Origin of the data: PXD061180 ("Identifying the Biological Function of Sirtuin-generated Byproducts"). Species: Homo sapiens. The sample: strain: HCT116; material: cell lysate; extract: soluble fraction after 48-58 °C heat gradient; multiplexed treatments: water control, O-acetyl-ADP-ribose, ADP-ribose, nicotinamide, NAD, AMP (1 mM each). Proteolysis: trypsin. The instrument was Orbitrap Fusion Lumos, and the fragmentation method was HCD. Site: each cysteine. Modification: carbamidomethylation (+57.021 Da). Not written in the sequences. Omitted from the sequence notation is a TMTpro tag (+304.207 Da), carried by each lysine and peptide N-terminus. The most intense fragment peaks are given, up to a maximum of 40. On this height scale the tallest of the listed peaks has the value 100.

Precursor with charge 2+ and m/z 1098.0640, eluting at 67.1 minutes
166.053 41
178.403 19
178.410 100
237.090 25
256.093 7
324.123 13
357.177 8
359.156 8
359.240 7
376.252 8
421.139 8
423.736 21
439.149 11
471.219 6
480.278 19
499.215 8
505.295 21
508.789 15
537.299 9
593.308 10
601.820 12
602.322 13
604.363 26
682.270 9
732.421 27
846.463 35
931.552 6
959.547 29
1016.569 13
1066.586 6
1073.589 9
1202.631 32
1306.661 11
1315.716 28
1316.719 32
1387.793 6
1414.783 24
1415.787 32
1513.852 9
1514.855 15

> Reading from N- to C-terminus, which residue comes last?
Residue: methionine (M).

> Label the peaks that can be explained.
166.053 (y1 +M(+15.99)), 237.090 (y2 +A), 324.123 (y3 +S), 439.149 (y4 +D), 682.270 (y7 +SGV), 376.252 (b1 +A), 505.295 (b2 +E), 604.363 (b3 +V), 732.421 (b4 +Q), 846.463 (b5 +N), 959.547 (b6 +L), 1016.569 (b7 +G), 1073.589 (b8 +G), 1202.631 (b9 +E), 1315.716 (b10 +L), 1414.783 (b11 +V), 1513.852 (b12 +V), 421.139 (y4-H2O), 931.552 (a6), 357.177 (EVQ internal), 359.156 (SGVD internal), 471.219 (EVQN internal), 1316.719 (b10 isotope), 1415.787 (b11 isotope), 1514.855 (b12 isotope)

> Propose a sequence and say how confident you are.
AEVQNLGGELVVSGVDSAM(+15.99) 0.99

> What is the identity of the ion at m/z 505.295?
The signal at m/z 505.295 corresponds to b2, namely the first 2 residues (AE), charge 1+.

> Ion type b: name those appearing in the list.
b1, b2, b3, b4, b5, b6, b7, b8, b9, b10, b11 and b12.